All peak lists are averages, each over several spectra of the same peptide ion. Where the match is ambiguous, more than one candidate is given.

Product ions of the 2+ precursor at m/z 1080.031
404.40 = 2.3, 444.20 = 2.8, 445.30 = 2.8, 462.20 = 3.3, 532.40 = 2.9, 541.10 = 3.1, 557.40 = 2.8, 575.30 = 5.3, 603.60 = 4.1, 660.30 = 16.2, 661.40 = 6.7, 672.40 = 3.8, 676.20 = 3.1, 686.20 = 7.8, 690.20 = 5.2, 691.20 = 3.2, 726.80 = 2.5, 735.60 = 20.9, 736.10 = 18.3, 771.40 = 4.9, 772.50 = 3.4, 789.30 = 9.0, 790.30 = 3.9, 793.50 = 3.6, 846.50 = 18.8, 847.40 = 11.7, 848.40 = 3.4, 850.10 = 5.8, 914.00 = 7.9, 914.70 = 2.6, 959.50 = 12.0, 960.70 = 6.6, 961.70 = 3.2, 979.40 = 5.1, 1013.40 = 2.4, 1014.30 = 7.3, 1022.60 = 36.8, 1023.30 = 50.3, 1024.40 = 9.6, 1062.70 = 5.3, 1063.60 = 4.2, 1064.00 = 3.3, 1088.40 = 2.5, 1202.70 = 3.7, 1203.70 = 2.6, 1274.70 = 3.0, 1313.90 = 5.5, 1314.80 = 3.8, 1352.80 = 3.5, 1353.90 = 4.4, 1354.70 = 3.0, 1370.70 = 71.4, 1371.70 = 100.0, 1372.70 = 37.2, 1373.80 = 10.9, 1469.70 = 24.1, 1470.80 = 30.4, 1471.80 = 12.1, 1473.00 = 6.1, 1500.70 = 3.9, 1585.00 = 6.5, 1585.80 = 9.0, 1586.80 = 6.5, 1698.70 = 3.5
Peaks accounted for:
* 532.40 = y4+
* 660.30 = y6+
* 846.50 = y7+
* 959.50 = y8+
* 1202.70 = y10+
* 1370.70 = y12+
* 1469.70 = y13+
* 735.60 = y13++
* 1022.60 = y19++
* 462.20 = b5+
* 575.30 = b6+
* 690.20 = b7+
* 789.30 = b8+
* 1352.80 = y12-H2O+
* 444.20 = b5-H2O+
* 672.40 = b7-H2O+
* 771.40 = b8-H2O+
* 661.40 = y6+ iso1
* 790.30 = b8+ iso1
* 847.40 = y7+ iso1
* 1203.70 = y10+ iso1
Leading candidate: DSMGAIDVPADKLWGAQTQR [almost certain, 99%]
Chemical formula: C92H147N27O31S | Theoretical neutral mass: 2158.0477 Da | Order not shown by the fragments: S2-A5, P9-A10, D11-K12, G15-A16, Q17-R20

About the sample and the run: Organism of origin: Escherichia coli. The method of fragmentation was CID. Fragment tolerance: 0.5 m/z.